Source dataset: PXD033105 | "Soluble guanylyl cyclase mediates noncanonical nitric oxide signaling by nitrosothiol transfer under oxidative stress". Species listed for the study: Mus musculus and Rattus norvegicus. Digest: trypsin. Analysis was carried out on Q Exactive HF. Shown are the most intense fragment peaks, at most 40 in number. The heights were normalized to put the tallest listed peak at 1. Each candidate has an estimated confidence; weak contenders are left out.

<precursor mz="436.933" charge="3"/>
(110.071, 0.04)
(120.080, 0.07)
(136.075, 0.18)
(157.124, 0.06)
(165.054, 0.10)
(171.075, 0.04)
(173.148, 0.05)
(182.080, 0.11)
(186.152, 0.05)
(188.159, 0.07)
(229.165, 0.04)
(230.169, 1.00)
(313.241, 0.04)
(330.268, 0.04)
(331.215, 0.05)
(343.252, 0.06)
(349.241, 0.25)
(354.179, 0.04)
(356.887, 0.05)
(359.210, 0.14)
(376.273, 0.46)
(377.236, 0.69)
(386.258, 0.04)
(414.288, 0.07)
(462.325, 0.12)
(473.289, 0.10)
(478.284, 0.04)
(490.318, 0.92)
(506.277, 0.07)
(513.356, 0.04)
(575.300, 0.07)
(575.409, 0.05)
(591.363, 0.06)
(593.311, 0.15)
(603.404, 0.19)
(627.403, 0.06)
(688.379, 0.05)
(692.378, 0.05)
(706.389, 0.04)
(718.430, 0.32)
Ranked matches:
1. (+229.16)-FLLDTNK(+229.16) (prob. 55%)
2. (+229.16)-FIIDNTK(+229.16) (prob. 40%)
Observed mass: 1307.777 Da
Fragment ions (first sequence):
(110.071, 0.04) "?"
(120.080, 0.07) "imm F"
(136.075, 0.18) "?"
(157.124, 0.06) "?"
(165.054, 0.10) "?"
(171.075, 0.04) "?"
(173.148, 0.05) "?"
(182.080, 0.11) "?"
(186.152, 0.05) "?"
(188.159, 0.07) "?"
(229.165, 0.04) "?"
(230.169, 1.00) "whole tag"
(313.241, 0.04) "?"
(330.268, 0.04) "?"
(331.215, 0.05) "?"
(343.252, 0.06) "?"
(349.241, 0.25) "a1"
(354.179, 0.04) "?"
(356.887, 0.05) "?"
(359.210, 0.14) "?"
(376.273, 0.46) "y1"
(377.236, 0.69) "b1"
(386.258, 0.04) "?"
(414.288, 0.07) "?"
(462.325, 0.12) "a2"
(473.289, 0.10) "y2-17"
(478.284, 0.04) "?"
(490.318, 0.92) "b2"
(506.277, 0.07) "?"
(513.356, 0.04) "?"
(575.300, 0.07) "?"
(575.409, 0.05) "a3"
(591.363, 0.06) "y3"
(593.311, 0.15) "?"
(603.404, 0.19) "b3"
(627.403, 0.06) "?"
(688.379, 0.05) "y4-18"
(692.378, 0.05) "?"
(706.389, 0.04) "y4"
(718.430, 0.32) "b4"